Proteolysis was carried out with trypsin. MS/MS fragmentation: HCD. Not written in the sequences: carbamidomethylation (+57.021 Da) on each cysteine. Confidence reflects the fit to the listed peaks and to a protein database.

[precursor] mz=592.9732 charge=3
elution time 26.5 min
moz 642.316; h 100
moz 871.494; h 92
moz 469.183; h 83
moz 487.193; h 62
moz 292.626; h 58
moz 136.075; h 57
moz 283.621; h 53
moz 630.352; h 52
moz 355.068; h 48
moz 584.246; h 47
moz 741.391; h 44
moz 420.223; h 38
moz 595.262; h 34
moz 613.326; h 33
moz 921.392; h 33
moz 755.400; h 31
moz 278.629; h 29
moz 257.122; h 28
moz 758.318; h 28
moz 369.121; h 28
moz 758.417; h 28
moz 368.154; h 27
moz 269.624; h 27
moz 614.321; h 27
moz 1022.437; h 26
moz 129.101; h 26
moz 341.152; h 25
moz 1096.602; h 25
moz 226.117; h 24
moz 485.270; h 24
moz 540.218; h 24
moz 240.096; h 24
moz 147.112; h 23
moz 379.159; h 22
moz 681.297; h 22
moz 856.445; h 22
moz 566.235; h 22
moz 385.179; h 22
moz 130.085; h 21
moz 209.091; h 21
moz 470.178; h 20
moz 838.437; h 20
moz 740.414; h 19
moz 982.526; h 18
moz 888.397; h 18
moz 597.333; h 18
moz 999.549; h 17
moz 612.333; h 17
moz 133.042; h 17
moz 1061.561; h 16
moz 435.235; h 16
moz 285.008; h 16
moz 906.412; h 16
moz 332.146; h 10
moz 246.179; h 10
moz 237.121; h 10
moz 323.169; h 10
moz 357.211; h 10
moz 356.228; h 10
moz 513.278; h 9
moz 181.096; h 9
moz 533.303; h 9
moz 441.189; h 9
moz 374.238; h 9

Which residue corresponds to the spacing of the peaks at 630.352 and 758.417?
With a residue mass of 128.059, glutamine (Q) matches the gap of 128.065.

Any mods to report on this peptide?
No.

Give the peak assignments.
147.112 y1 +K; 246.179 y2 +V; 374.238 y3 +Q; 630.352 y5 +QQ; 758.417 y6 +Q; 871.494 y7 +L; 999.549 y8 +Q; 1096.602 y9 +P; 597.333 y10(2+) +P; 226.117 b2 +QP; 487.193 b4 +CT; 584.246 b5 +P; 681.297 b6 +P; 906.412 b8 +PQ; 129.101 y1-H2O; 130.085 y1-NH3; 356.228 y3-H2O; 357.211 y3-NH3; 485.270 y4-NH3; 613.326 y5-NH3; 741.391 y6-NH3; 982.526 y8-NH3; 209.091 b2-NH3; 369.121 b3-NH3; 469.183 b4-H2O; 566.235 b5-H2O; 888.397 b8-H2O; 257.122 QQ internal; 323.169 PPQ internal; 385.179 QQQ internal; 420.223 PPPQ internal; 533.303 PPPQL internal; 133.042 imm(C(cam))

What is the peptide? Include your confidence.
  QPCTPPPQLQQQQVK 95%